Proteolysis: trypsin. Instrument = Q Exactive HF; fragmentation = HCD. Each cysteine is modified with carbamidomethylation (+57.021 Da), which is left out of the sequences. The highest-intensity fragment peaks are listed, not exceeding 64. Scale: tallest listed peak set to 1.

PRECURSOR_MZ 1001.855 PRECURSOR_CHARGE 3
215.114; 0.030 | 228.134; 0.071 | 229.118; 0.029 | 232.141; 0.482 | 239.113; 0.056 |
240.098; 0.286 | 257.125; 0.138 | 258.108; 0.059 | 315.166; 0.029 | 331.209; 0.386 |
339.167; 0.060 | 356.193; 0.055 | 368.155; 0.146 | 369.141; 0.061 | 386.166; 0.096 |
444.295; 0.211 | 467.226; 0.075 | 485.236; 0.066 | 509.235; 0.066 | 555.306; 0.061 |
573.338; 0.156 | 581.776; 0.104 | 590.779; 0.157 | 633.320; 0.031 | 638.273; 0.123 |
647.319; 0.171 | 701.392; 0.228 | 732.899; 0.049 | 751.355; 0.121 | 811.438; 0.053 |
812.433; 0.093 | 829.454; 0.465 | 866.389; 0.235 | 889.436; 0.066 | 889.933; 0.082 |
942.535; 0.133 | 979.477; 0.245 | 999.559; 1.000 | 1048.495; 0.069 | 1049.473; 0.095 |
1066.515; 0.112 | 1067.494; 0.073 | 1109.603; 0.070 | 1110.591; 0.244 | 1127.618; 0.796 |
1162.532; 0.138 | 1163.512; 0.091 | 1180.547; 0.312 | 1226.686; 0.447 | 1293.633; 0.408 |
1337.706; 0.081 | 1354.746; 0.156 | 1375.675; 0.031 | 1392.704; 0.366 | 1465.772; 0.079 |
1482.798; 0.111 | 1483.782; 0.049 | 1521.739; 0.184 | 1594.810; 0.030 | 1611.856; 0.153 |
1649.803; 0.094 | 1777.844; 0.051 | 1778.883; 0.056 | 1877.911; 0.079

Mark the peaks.
232.141: y2 +GR
331.209: y3 +V
444.295: y4 +I
573.338: y5 +E
701.392: y6 +Q
829.454: y7 +Q
942.535: y8 +I
999.559: y9 +G
1127.618: y10 +Q
1226.686: y11 +V
1354.746: y12 +Q
1482.798: y13 +Q
1611.856: y14 +E
509.235: b4
638.273: b5 +E
751.355: b6 +L
866.389: b7 +D
979.477: b8 +L
1066.515: b9 +S
1180.547: b10 +N
590.779: b10++
1293.633: b11 +L
647.319: b11++
1392.704: b12 +V
1521.739: b13 +E
1649.803: b14 +Q
1777.844: b15 +Q
889.436: b15++
215.114: y2-NH3
811.438: y7-H2O
812.433: y7-NH3
1109.603: y10-H2O
1110.591: y10-NH3
555.306: y10-H2O++
1337.706: y12-NH3
1465.772: y13-NH3
732.899: y13-H2O++
1594.810: y14-NH3
1048.495: b9-H2O
1162.532: b10-H2O
1163.512: b10-NH3
581.776: b10-H2O++
1375.675: b12-NH3
228.134: int. NL
229.118: int. LD
240.098: int. EQ-H2O
257.125: int. QQ
258.108: int. EQ
315.166: int. LSN
356.193: int. QQV
368.155: int. EQQ-H2O
386.166: int. EQQ
485.236: int. VEQQ
889.933: b15++ isotope

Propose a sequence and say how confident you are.
IEEHELDLSNLVEQQVQGIQQEIVGR
Confidence: 99%

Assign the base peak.
That's y9 at m/z 999.559, in other words the last 9 residues (GIQQEIVGR), charge 1+.

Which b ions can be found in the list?
b4, b5, b6, b7, b8, b9, b10, b11, b12, b13, b14 and b15.

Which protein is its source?
Fat-body protein 1 (Fbp1, Q04691), residues 805 to 830.